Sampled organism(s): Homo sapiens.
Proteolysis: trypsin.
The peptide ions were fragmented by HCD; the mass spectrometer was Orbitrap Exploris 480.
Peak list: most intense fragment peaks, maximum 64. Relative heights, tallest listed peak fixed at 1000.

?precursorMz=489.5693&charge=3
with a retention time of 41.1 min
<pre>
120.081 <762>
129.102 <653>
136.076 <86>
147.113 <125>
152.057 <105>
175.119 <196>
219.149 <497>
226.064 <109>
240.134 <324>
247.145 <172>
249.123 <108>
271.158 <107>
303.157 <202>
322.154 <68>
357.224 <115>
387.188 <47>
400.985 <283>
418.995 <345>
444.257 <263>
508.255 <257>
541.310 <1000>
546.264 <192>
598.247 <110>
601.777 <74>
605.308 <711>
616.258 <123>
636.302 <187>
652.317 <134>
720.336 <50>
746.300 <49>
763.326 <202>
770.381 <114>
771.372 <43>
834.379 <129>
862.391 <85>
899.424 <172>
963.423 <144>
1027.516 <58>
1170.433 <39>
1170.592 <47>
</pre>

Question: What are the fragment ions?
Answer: 541.310 is y5-CH4SO+; 120.081 is Imm-F; 605.308 is y5+; 219.149 is a2+; 444.257 is y4-CH4SO+; 508.255 is y4+; 303.157 is y5++; 175.119 is y1+; 546.264 is y9++; 899.424 is y8-CH4SO+; 247.145 is b2+; 963.423 is y8+; 834.379 is y7+; 357.224 is y3-CH4SO+; 770.381 is y7-CH4SO+; 271.158 is y5-CH4SO++; 862.391 is b7+; 601.777 is y10-H2O++; 322.154 is y2+; 1027.516 is y9-CH4SO+; 720.336 is y6+; 387.188 is int(EKE)

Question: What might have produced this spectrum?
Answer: VFEKENDPSVM[Oxidation]R (confident)

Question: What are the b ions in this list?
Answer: b2 and b7.

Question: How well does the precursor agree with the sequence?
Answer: theoretical_mz=489.5697; error=-0.7 ppm.